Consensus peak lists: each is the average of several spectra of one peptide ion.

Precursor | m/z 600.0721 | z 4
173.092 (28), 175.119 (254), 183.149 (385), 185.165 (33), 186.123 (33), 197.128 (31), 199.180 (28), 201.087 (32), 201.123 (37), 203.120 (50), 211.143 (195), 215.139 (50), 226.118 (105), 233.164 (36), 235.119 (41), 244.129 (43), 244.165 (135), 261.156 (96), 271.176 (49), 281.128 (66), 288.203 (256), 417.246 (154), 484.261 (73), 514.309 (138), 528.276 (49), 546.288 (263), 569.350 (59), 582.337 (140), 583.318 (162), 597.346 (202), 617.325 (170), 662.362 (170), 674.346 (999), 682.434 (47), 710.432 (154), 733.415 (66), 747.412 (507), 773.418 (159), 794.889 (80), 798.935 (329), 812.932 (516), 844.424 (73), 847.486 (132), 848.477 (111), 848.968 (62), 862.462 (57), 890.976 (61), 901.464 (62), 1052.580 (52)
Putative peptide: RVNGGLLVQDRDLGMVGAEELR
Confidence in the match: 99%
Monoisotopic mass: 2396.2594 Da; Intensity explained: 64%; From protein: Bifunctional purine biosynthesis protein PurH (purH, P15639); Protein's organism: Escherichia coli
Fragment assignments:
173.092,internal AE-28
175.119,y1
201.087,internal AE
271.176,y2-17
288.203,y2
417.246,y3
484.261,b5
528.276,y4-18
546.288,y4
569.350,a6
597.346,b6
617.325,y5
662.362,b12^2+
674.346,y6
682.434,a7
710.432,b7
747.412,b14^2+
773.418,y7
794.889,y14^2+
812.932,b15^2+
844.424,y15^2+
862.462,b16^2+
890.976,b17^2+
1052.580,b10

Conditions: The biological material was derived from Escherichia coli. The fragments were produced by HCD.